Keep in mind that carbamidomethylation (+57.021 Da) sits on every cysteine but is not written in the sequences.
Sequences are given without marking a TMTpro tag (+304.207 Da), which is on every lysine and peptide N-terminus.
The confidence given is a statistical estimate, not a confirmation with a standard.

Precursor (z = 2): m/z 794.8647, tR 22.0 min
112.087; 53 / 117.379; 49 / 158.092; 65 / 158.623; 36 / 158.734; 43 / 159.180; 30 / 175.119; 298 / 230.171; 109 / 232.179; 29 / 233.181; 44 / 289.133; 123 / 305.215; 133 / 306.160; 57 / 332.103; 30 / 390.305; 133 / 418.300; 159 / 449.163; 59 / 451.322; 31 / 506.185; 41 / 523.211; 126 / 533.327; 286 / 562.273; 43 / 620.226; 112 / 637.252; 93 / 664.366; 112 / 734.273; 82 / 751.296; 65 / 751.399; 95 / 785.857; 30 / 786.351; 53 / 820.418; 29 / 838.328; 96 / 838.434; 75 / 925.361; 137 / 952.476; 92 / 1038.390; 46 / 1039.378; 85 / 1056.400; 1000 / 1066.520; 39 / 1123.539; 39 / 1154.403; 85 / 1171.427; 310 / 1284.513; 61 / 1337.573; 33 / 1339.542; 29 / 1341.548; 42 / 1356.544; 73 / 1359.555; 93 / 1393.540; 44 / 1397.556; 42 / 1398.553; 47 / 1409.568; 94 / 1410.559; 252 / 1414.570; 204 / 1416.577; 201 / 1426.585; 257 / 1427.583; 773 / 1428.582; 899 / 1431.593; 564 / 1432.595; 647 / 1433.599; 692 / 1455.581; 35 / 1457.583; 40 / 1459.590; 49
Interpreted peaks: y1 = 175.119, y2 = 306.160, y4 = 523.211, y5 = 637.252, y6 = 751.296, y7 = 838.328, y8 = 925.361, y9 = 1056.400, y10 = 1171.427, b1 = 418.300, b2 = 533.327, b3 = 664.366, b4 = 751.399, b5 = 838.434, b6 = 952.476, b7 = 1066.520, b8 = 1123.539, y1-NH3 = 158.092, y2-NH3 = 289.133, y3-NH3 = 449.163, y4-NH3 = 506.185, y5-NH3 = 620.226, y6-NH3 = 734.273, y9-H2O = 1038.390, y9-NH3 = 1039.378, y10-NH3 = 1154.403, b5-H2O = 820.418, a1 = 390.305, precursor-H2O²⁺ = 785.857, precursor-NH3²⁺ = 786.351, internal NGC = 332.103, imm(R-NH3) = 112.087, intact tag = 305.215
Top hit: IDMSSNNGCMR
How sure: confident
PTMs: only the fixed ones; Elemental formula: C55[13C]7H106N18[15N]2O22S3; Precursor error: +1.3 ppm; Bonds covered: 10 of 10; Protein match: Bifunctional glutamate/proline--tRNA ligase (EPRS1, P07814); Precursor neutral mass: 1587.715 Da; Order not shown by the fragments: none

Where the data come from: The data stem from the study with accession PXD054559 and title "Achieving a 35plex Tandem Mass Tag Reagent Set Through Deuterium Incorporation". In terms of species, the sample is from Homo sapiens. Digestion was done with trypsin. The spectra were recorded with HCD fragmentation.